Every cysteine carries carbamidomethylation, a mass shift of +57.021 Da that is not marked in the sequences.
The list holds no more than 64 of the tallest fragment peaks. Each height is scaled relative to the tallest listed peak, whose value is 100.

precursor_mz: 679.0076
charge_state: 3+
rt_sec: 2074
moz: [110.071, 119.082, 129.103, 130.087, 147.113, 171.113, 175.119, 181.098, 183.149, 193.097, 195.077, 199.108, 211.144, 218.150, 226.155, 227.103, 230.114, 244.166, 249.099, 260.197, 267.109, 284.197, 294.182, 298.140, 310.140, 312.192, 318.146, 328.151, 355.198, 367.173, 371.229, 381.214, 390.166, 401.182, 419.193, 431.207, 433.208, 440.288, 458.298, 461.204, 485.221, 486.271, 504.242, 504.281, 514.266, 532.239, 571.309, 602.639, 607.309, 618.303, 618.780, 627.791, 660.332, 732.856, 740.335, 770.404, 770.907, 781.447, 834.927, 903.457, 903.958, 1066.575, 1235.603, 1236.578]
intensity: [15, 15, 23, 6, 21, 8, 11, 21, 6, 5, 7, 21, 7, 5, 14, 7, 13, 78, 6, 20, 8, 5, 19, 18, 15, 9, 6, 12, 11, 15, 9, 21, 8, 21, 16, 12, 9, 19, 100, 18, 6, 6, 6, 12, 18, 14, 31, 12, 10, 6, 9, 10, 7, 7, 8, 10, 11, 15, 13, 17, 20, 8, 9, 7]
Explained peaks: 147.113 -> y1; 244.166 -> y2; 571.309 -> y5; 781.447 -> y7; 1066.575 -> y10; 770.404 -> y14 2+; 834.927 -> y15 2+; 903.457 -> y16 2+; 602.639 -> y16 3+; 230.114 -> b2; 367.173 -> b3; 485.221 -> b8 2+; 627.791 -> b11 2+; 732.856 -> b13 2+; 129.103 -> y1-H2O; 130.087 -> y1-NH3; 226.155 -> y2-H2O; 355.198 -> y3-H2O; 419.193 -> b7-NH3 2+; 618.780 -> b11-H2O 2+; 294.182 -> internal-TPL-H2O; 310.140 -> internal-PTE-H2O; 312.192 -> internal-TPL; 328.151 -> internal-PTE; 110.071 -> H immonium; 770.907 -> y14 2+ M+1; 903.958 -> y16 2+ M+1
Candidate sequences: {"TQHETTRDPSTPLPTEPK": "probable, 90%"}
Modified residues: none
Chemical formula: C86H139N25O32
Cleavages seen: 8 of 17
Species: Homo sapiens
Order taken from the database: T1-Q2, T5-D8, P9-T11, P12-L13, P14-E16

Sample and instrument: The sample under study is from Homo sapiens. Sample details: clinical group: histologically normal; time: adult; material: kidney; extract: SDS-PAGE gel protein fractionation; method: gel fractionation, LTQ Orbitrap Elite; fraction: 20. Peptides were generated by digestion with trypsin. Fragmentation | HCD.